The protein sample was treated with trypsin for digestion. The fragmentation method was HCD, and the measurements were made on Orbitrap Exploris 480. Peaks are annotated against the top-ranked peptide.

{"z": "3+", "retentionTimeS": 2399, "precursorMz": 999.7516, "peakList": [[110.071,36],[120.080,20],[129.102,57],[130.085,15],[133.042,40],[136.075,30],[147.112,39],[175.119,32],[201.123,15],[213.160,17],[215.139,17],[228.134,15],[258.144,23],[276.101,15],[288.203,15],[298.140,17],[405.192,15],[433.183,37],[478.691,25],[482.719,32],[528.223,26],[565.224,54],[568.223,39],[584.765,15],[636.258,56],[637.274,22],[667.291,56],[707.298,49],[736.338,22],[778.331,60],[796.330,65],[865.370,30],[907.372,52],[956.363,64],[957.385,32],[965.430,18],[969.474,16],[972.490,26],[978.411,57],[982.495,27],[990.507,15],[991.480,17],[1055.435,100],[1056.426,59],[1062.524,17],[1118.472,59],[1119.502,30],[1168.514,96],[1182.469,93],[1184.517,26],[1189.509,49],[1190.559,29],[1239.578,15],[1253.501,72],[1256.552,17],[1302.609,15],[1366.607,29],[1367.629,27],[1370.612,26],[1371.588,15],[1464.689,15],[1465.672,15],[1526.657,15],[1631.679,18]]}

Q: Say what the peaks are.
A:
y1 +K: 147.112
y3 +EE: 405.192
y4 +C(+57.02): 565.224
y5 +A: 636.258
y6 +A: 707.298
y7 +A: 778.331
y8 +E: 907.372
y9 +A: 978.411
y11 +GM(+15.99): 1182.469
y12 +A: 1253.501
y13 +I: 1366.607
b6: 568.223
b7 +V: 667.291
b8 +E: 796.330
b9 +C(+57.02): 956.363
b9^2: 478.691
b10 +V: 1055.435
b10^2: 528.223
b11 +I: 1168.514
b11^2: 584.765
b15: 1631.679
y1-H2O: 129.102
y1-NH3: 130.085
y2-H2O: 258.144
y11-CH4SO: 1118.472
y12-CH4SO: 1189.509
internal IS: 201.123
internal VI: 213.160
internal AGM(+15.99): 276.101
H immonium: 110.071
C(cam) immonium: 133.042

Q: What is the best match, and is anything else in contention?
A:
* HAC(+57.02)GAAVEC(+57.02)VISDTC(+57.02)IAGM(+15.99)AEAAAC(+57.02)EEK, 0.99

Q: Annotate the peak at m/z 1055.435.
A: At m/z 1055.435: b10, corresponding to the first 10 residues (HACGAAVECV), charge 1+.

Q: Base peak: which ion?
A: Ion: b10. m/z: 1055.435. Corresponds to the first 10 residues (HACGAAVECV), charge 1+.